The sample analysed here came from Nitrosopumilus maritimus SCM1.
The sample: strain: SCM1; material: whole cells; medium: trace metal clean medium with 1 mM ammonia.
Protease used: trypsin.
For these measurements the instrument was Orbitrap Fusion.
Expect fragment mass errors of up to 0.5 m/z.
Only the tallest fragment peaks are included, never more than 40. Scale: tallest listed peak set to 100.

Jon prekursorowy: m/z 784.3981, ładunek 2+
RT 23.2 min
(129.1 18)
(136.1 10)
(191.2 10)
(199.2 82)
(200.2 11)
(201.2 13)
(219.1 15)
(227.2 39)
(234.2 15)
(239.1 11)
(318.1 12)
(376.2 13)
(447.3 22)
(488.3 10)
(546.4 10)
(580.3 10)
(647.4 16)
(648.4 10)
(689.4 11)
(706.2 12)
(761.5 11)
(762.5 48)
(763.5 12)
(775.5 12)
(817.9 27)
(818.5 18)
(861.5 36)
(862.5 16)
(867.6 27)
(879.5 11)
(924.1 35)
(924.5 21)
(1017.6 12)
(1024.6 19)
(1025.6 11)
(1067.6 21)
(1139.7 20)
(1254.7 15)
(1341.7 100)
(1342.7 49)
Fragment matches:
mz,ion
234.2,y2
447.3,y4
546.4,y5
647.4,y6
762.5,y7
861.5,y8
1024.6,y9
1139.7,y10
1254.7,y11
1341.7,y12
227.2,b2
129.1,y1-H2O
689.4,b6-H2O
199.2,a2
775.5,precursor-H2O++
136.1,immonium Y
763.5,y7 13C
862.5,y8 13C
1025.6,y9 13C
1342.7,y12 13C
Possible sequences:
#1 ILSDDYVDTVNVSK, 0.99
Calculated monoisotopic mass: 1566.7777 Da
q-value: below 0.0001
Source protein: Uncharacterized protein (Nmar_1376, A9A2N3)
Position in protein: 208-221
Taxon: Nitrosopumilus maritimus
Measured neutral mass: 1566.782 Da
Residues whose order the peaks leave open: N11-V12, S13-K14